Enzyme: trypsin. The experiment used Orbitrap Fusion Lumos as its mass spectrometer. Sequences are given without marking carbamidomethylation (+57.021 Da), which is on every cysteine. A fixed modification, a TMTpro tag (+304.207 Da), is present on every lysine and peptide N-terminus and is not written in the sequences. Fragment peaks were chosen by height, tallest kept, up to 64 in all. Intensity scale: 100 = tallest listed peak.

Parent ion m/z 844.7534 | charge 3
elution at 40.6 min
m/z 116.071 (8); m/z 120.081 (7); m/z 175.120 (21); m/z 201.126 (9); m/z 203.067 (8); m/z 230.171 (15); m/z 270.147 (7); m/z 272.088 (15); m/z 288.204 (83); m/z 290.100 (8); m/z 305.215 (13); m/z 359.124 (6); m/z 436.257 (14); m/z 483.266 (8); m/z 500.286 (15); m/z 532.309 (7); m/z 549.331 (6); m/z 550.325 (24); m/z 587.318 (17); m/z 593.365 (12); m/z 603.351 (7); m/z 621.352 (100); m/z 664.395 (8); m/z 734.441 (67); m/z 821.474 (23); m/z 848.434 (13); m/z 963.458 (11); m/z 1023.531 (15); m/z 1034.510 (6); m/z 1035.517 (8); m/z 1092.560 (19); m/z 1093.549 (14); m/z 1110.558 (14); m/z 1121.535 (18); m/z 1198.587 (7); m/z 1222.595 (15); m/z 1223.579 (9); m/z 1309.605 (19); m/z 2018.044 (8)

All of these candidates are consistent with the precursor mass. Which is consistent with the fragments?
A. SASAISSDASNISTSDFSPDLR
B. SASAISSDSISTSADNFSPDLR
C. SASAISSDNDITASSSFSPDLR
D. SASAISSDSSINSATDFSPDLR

B, SASAISSDSISTSADNFSPDLR.

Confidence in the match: confident, 99%
Annotated peaks: b4 (621.35), y2 (288.20), b5 (734.44), b3 (550.33), b6 (821.47), y1 (175.12), y12 (1309.61), b9-H2O (1092.56), y10 (1121.54), y5 (587.32), b8 (1023.53), y4 (500.29), internal SSD-H2O (272.09), y11 (1222.60), b9 (1110.56), y7 (848.43), cleaved tag (305.22), a4 (593.37), y8 (963.46), internal IS (201.13), internal SSD (290.10), internal SD (203.07), y9 isotope (1035.52), y4-NH3 (483.27), b4-H2O (603.35), imm(F) (120.08), b3-H2O (532.31), y9 (1034.51)